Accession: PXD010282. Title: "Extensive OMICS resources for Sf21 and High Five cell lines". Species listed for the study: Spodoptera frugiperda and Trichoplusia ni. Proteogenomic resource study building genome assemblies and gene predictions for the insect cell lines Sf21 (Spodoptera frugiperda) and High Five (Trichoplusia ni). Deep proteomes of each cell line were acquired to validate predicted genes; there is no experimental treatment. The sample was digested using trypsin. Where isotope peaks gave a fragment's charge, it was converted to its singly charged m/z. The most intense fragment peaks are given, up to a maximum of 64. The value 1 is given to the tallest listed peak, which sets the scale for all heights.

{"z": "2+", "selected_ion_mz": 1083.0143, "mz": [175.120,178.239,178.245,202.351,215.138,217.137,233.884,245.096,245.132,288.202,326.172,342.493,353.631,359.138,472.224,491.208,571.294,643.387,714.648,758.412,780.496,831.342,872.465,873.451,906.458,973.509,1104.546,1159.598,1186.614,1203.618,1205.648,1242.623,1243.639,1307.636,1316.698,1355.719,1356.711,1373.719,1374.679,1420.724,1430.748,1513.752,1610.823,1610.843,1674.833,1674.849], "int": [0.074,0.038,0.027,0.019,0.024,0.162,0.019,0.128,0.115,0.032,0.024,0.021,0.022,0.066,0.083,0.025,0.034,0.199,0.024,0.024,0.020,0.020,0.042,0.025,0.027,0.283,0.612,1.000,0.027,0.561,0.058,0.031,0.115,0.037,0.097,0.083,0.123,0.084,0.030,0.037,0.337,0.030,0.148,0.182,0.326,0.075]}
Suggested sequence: MLMDPM[+15.9949]GGIVMTNDGNAILR
P(correct): 99%
Competing matches: n/a
Modified residues: oxidation on M6; Molecular formula: C89H153N25O29S4; Theoretical neutral mass: 2164.0149 Da; Mass error: -0.4 ppm; Matched intensity: 65%; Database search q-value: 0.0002; Neutral mass: 2164.014 Da; Order taken from the database: M1-L2, M3-D4, P5-M6, G15-I18
Fragment annotation: 175.120 -> y_1+ | 217.137 -> a_2+ | 245.096 -> internal PM[+15.9949] | 245.132 -> b_2+ | 288.202 -> y_2+ | 359.138 -> internal PM[+15.9949]GG | 472.224 -> internal PM[+15.9949]GGI | 571.294 -> internal PM[+15.9949]GGIV | 643.387 -> y_6+ | 758.412 -> y_7+ | 872.465 -> y_8+ | 973.509 -> y_9+ | 1104.546 -> y_10+ | 1203.618 -> y_11+ | 1316.698 -> y_12+ | 1355.719 -> y_13-H2O+ | 1356.711 -> y_13-NH3+ | 1373.719 -> y_13+ | 1430.748 -> y_14+ | 1610.843 -> y_16-CH4SO+ | 1674.833 -> y_16+